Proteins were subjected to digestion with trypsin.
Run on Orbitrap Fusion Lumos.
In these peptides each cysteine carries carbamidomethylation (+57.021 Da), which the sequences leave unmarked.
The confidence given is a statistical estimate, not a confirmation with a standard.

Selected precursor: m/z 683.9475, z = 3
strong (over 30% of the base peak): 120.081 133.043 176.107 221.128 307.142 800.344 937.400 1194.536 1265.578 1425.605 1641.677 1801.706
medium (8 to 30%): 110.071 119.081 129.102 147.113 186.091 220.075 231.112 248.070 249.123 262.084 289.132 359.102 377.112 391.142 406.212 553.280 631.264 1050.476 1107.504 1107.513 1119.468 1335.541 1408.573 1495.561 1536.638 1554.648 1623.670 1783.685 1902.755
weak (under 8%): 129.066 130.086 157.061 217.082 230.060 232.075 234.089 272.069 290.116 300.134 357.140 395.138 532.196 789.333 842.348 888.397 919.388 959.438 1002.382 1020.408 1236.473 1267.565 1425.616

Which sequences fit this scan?
FTCSECASGIHSCFVCK (prob. 99%)

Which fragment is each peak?
120.081 imm(F), 937.400 y7, 307.142 y2, 1425.605 y12, 221.128 a2, 1194.536 y10, 800.344 y6, 1641.677 y14, 133.043 imm(C(cam)), 1801.706 y15, 1265.578 y11, 1107.504 y9, 1554.648 y13, 377.112 internal CSE, 1536.638 y13-H2O, 249.123 b2, 1783.685 y15-H2O, 359.102 internal CSE-H2O, 391.142 b3-H2O, 147.113 y1, 406.212 y3, 262.084 internal TC, 129.102 y1-H2O, 248.070 internal CS, 1902.755 y16, 110.071 imm(H), 231.112 b2-H2O, 220.075 internal CS-CO, 553.280 y4, 1408.573 y12-NH3, 289.132 y2-H2O, 1623.670 y14-H2O, 1050.476 y8, 290.116 y2-NH3, 130.086 y1-NH3, 919.388 y7-H2O, 217.082 internal SE, 395.138 internal SCF, 234.089 internal TC-CO, 232.075 internal CA, 532.196 internal HSCF, 230.060 internal CS-H2O